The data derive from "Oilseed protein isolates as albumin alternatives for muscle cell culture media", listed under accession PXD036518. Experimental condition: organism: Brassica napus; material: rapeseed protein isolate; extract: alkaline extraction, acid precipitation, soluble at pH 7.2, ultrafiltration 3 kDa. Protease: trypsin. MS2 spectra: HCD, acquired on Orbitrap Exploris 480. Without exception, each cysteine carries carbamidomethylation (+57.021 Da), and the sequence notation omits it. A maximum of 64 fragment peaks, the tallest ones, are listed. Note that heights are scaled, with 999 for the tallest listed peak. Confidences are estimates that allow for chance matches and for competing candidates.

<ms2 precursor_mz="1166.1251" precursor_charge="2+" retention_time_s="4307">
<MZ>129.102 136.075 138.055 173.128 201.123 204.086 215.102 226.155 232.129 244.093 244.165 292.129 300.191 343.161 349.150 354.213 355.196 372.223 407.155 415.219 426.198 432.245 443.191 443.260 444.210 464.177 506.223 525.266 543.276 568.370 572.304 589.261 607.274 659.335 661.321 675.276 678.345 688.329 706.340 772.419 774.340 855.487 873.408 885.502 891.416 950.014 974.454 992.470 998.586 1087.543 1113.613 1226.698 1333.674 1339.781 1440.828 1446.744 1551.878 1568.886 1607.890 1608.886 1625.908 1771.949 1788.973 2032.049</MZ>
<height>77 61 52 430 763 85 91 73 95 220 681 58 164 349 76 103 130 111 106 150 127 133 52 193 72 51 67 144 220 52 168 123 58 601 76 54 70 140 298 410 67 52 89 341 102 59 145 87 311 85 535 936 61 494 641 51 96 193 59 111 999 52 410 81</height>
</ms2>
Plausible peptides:
- TVVDQYGQTILDLLLSEAQPK [99%]
Modified residues: none
Molecular formula: C104H171N25O35
Precursor error: -0.6 ppm
Intensity explained: 91%
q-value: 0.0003
Precursor neutral mass: 2330.236 Da
Residues whose order the peaks leave open: T1-V2, P20-K21
Assignments: [(244.165, "y2"), (372.223, "y3"), (443.260, "y4"), (572.304, "y5"), (659.335, "y6"), (772.419, "y7"), (885.502, "y8"), (998.586, "y9"), (1113.613, "y10"), (1226.698, "y11"), (1339.781, "y12"), (1440.828, "y13"), (1568.886, "y14"), (1625.908, "y15"), (1788.973, "y16"), (2032.049, "y18"), (201.123, "b2"), (300.191, "b3"), (415.219, "b4"), (543.276, "b5"), (706.340, "b6"), (891.416, "b8"), (992.470, "b9"), (1446.744, "b13"), (129.102, "y1-H2O"), (226.155, "y2-H2O"), (354.213, "y3-H2O"), (355.196, "y3-NH3"), (1607.890, "y15-H2O"), (1608.886, "y15-NH3"), (1771.949, "y16-NH3"), (950.014, "y17-H2O++"), (525.266, "b5-H2O"), (688.329, "b6-H2O"), (873.408, "b8-H2O"), (974.454, "b9-H2O"), (1087.543, "b10-H2O"), (173.128, "a2"), (678.345, "a6"), (215.102, "internal-VD"), (244.093, "internal-DQ"), (292.129, "internal-QY"), (343.161, "internal-VDQ"), (349.150, "internal-QYG"), (407.155, "internal-DQY"), (426.198, "internal-EAQP"), (464.177, "internal-DQYG"), (506.223, "internal-VDQY"), (136.075, "Imm-Y")]